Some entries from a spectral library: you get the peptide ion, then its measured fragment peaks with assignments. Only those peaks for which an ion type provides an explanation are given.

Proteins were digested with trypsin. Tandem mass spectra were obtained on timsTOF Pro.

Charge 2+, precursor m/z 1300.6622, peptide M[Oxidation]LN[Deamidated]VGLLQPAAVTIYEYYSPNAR
261.127/4% "b2"
328.186/6% "int LN[Deamidated]V"
376.152/11% "b3"
412.251/9% "int GLLQ"
457.248/25% "y4"
475.221/18% "b4"
532.246/19% "b5"
544.281/17% "y5"
617.331/15% "a6"
645.328/56% "b6"
694.409/10% "b7-CH4SO"
707.356/7% "y6"
730.415/12% "a7"
758.410/62% "b7"
868.457/14% "b8-H2O"
886.466/98% "b8"
1162.500/3% "y9"
1224.671/3% "b12"
2600.304/100% "parent"
Conf.: secure, 99%

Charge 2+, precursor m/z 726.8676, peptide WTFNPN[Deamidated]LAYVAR
260.143/3% "a2"
270.125/4% "b2-H2O"
288.136/25% "b2"
363.166/4% "int TFN"
508.287/4% "y4"
532.223/7% "b4-NH3"
549.247/16% "b4"
579.325/30% "y5"
807.435/13% "y7"
904.488/100% "y8"
1018.530/18% "y9"
Conf.: probable, 95%

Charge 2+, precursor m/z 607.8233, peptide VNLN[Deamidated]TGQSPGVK
303.206/27% "y3"
330.165/7% "int LN[Deamidated]T"
341.180/6% "int SPGV"
343.162/10% "int NLN[Deamidated]"
400.258/66% "y4"
425.203/9% "b4-NH3"
442.230/12% "b4"
444.206/10% "int NLN[Deamidated]T"
469.270/7% "y5-H2O"
487.288/25% "y5"
515.280/9% "a5"
526.241/6% "b5-NH3"
543.268/9% "b5"
583.269/6% "b6-NH3"
598.330/9% "y6-NH3"
598.827/10% "parent-H2O++"
599.308/6% "parent-NH3++"
599.811/7% "parent-NH3++ 13C"
600.288/9% "b6"
615.350/11% "y6"
672.366/64% "y7"
756.383/6% "y8-NH3"
773.414/100% "y8"
870.424/24% "y9-H2O"
888.441/98% "y9"
1001.523/49% "y10"
1098.552/16% "y11-NH3"
1115.563/7% "y11"
Conf.: secure, 99%